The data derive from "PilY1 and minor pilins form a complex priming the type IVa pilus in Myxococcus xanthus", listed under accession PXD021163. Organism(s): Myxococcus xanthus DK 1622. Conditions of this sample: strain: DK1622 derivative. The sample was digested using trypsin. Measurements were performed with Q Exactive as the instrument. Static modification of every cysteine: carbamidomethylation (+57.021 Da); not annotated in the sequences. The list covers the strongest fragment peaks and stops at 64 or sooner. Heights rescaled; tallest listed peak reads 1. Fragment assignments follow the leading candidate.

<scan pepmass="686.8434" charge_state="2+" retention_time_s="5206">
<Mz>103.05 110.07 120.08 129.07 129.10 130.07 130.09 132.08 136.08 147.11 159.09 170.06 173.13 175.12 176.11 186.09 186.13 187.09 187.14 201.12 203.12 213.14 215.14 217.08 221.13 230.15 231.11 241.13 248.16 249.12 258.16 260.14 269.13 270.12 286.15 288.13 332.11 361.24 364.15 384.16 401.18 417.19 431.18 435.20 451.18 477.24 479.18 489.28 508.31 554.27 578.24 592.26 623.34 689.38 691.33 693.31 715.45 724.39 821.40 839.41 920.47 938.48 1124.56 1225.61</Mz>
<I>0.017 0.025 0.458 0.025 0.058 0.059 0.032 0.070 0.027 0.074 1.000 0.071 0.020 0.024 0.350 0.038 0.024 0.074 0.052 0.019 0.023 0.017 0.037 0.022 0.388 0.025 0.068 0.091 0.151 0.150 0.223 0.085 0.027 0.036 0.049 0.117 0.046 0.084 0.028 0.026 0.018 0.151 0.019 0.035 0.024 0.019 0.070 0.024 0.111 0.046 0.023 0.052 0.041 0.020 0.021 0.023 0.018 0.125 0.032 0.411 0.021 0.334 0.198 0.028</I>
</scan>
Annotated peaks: 147.11 y1, 248.16 y2, 361.24 y3, 508.31 y4, 623.34 y5, 724.39 y6, 839.41 y7, 938.48 y8, 1124.56 y9, 1225.61 y10, 249.12 b2, 435.20 b3, 129.10 y1-H2O, 130.09 y1-NH3, 230.15 y2-H2O, 821.40 y7-H2O, 920.47 y8-H2O, 554.27 y9-NH3++, 231.11 b2-H2O, 417.19 b3-H2O, 221.13 a2, 187.14 LT-CO internal, 215.14 LT internal, 217.08 DT internal, 258.16 WV-CO internal, 260.14 TW-CO internal, 270.12 TW-H2O internal, 286.15 WV internal, 288.13 TW internal, 332.11 DTD internal, 364.15 TDF internal, 401.18 WVD internal, 431.18 VDTD internal, 477.24 TDFL internal, 479.18 DTDF internal, 120.08 immonium F, 159.09 immonium W
Sequences that fit:
#1 FTWVDTDFLTK (very strong, 99%)
Modified residues: none
Calculated monoisotopic mass: 1371.6711 Da
Backbone bonds with an ion: 10 of 10
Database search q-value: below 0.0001
Protein match: NAD dependent epimerase/dehydratase family (MXAN_0533, Q1DEX1)
Organism: Myxococcus xanthus
Stretches of unproven order: none